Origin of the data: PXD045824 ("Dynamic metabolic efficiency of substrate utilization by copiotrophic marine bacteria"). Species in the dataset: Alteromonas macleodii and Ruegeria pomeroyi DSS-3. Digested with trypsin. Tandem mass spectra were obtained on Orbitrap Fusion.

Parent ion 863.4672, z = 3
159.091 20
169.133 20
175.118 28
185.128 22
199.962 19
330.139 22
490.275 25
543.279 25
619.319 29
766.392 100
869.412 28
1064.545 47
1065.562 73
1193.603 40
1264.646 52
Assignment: LDSNLLNSQLLIAEGQLFELMAR
Match probability: 90%
Chemical formula: C114H190N30O36S
Error: +4.6 ppm
Cleavages seen: 8 of 22
Protein: Membrane fusion protein (MFP) family protein (SPO3729, Q5LM35)
Position in protein: 82-104
Neutral mass: 2587.380 Da
Residues whose order the peaks leave open: L1-L5, L6-I12, G15-L17, L20-A22
Fragment ions:
y1 175.118
y4 490.275
y5 619.319
y6 766.392
y9 1064.545
y10 1193.603
y11 1264.646
b5 543.279
int. IA 185.128
int. NSQ 330.139